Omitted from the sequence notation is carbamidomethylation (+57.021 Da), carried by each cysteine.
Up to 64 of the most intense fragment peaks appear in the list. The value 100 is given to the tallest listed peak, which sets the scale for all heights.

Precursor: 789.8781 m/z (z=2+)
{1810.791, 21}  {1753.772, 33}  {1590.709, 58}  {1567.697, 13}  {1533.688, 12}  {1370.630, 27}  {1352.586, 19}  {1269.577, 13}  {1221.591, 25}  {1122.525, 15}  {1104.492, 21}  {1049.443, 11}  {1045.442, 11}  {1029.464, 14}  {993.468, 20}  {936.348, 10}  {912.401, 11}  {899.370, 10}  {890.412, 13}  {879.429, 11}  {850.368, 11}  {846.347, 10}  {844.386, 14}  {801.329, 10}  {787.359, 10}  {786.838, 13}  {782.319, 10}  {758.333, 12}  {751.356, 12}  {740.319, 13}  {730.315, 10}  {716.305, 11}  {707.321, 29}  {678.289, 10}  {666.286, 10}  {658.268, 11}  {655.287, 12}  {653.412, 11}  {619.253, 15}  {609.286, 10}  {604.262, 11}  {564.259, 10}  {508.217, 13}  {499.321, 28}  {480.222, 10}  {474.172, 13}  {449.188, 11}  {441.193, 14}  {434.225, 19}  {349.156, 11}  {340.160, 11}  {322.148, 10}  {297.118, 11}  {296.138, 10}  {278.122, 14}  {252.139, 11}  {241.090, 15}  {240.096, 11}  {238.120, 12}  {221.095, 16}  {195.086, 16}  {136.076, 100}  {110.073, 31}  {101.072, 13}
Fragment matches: 499.321 = y5 | 751.356 = y7 +AT[Phospho] | 879.429 = y9 +GA | 993.468 = y10 +N | 1122.525 = y11 +E | 1221.591 = y12 +V | 1104.492 = y11-H2O | 241.090 = b3-H2O | 340.160 = b4-H2O | 740.319 = b8-NH3
Candidates:
* GNSVVENGAAT[Phospho]PLAAK (good)
PTMs: phosphorylation on T11
Elemental formula: C63H108N19O26P
Mass error: -2.2 ppm
Share of listed intensity explained: 17%
Backbone bonds with an ion: 6 of 15
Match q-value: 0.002
Neutral mass: 1577.742 Da
Order not shown by the fragments: G1-V4, G8-A9, A10-T11, P12-K16

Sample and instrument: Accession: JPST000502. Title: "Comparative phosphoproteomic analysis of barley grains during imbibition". Digestion protease: trypsin. The measurements were made on TripleTOF 5600.